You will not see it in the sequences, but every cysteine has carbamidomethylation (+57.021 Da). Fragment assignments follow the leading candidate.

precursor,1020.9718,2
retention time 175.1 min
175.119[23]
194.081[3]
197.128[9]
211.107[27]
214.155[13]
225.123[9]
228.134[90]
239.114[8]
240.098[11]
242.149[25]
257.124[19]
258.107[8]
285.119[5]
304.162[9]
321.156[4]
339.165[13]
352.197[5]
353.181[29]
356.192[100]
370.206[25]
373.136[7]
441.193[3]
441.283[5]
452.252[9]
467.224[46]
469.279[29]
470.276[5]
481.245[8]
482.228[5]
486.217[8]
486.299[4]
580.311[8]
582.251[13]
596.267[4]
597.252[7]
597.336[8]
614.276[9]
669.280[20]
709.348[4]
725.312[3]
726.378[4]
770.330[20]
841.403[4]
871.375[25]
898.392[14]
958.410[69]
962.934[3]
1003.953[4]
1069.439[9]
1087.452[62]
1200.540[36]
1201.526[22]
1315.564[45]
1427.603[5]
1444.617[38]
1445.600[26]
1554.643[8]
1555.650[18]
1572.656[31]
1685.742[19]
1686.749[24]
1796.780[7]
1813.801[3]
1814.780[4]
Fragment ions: y(1) +R at 175.119; y(2) +E at 304.162; y(3) +Y at 467.224; y(4) +D at 582.251; y(5) +S at 669.280; y(6) +T at 770.330; y(7) +T at 871.375; y(8) +S at 958.410; y(9) +E at 1087.452; y(10) +I at 1200.540; y(11) +D at 1315.564; y(12) +E at 1444.617; y(13) +Q at 1572.656; y(14) +L at 1685.742; y(15) +Q at 1813.801; b(2) +VQ at 228.134; b(3) +Q at 356.192; b(4) +L at 469.279; b(5) +Q at 597.336; b(6) +E at 726.378; b(7) +D at 841.403; y(9)-H2O at 1069.439; y(13)-H2O at 1554.643; y(13)-NH3 at 1555.650; y(15)-NH3 at 1796.780; y(15)-H2O(2+) at 898.392; b(2)-NH3 at 211.107; b(3)-NH3 at 339.165; b(4)-NH3 at 452.252; b(5)-NH3 at 580.311; b(6)-NH3 at 709.348; a(4) at 441.283; int(QL-CO) at 214.155; int(QE-H2O) at 240.098; int(QL) at 242.149; int(QQ) at 257.124; int(QE) at 258.107; int(QQL) at 370.206; int(QED) at 373.136; int(LQED) at 486.217; y(14) iso1 at 1686.749
Interpretation: VQQLQEDIESTTSDYER
Confidence: 99%
Modified residues: none
Chemical formula: C84H133N23O36
Monoisotopic mass: 2039.9284 Da
Error: +0.3 ppm
Source protein: Heat shock protein 60 (TRIADDRAFT_54071, B3RR11)
Residues: 372-388
Neutral mass: 2039.929 Da
Residues whose order the peaks leave open: V1-Q2

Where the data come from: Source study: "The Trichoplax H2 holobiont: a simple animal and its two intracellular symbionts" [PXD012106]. Organism(s): Trichoplax sp. H2. The digesting enzyme was trypsin. Instrument: Q Exactive, HCD.